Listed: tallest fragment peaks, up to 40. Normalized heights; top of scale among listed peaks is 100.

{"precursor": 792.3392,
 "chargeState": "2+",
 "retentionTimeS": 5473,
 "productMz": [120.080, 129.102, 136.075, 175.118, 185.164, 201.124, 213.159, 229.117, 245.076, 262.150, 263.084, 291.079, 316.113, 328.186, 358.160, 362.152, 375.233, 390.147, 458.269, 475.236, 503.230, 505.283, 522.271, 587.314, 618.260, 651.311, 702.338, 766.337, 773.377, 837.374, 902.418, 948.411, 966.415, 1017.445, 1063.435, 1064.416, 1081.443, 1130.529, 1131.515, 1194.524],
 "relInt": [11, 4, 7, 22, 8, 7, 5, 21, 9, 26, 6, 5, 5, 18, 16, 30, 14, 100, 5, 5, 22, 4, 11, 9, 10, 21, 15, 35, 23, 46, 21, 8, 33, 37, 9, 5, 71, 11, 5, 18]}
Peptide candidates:
  C[Pyro-carbamidomethyl]FVLDEADEM[Oxidation]LSR: 75%
Labelled peaks: imm F 120.080, y1 175.118, internal VL-CO 185.164, internal LS 201.124, internal VL 213.159, internal LD 229.117, internal DE 245.076, y2 262.150, a2 263.084, b2 291.079, internal DEA 316.113, internal VLD 328.186, internal LDE 358.160, a3 362.152, y3 375.233, b3 390.147, y4-CH4SO 458.269, a4 475.236, b4 503.230, y4 522.271, y5-CH4SO 587.314, b5 618.260, y5 651.311, y6-CH4SO 702.338, y6 766.337, y7-CH4SO 773.377, y7 837.374, y8-CH4SO 902.418, y8-H2O 948.411, y8 966.415, y9-CH4SO 1017.445, y9-H2O 1063.435, y9-NH3 1064.416, y9 1081.443, y10-CH4SO 1130.529, y10 1194.524

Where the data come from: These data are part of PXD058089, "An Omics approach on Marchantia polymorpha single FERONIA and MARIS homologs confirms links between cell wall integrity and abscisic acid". The sample was taken from Marchantia polymorpha. Sample details: run type: fraction series; material: thallus with rhizoids; pooled conditions: Tak-1, Tak-2, Mpfer-1, Mpmri-1; extract: strong cation exchange fractionation; fraction: SCX fraction 6. enzyme=trypsin. Instrument and fragmentation method: Q Exactive Plus, HCD.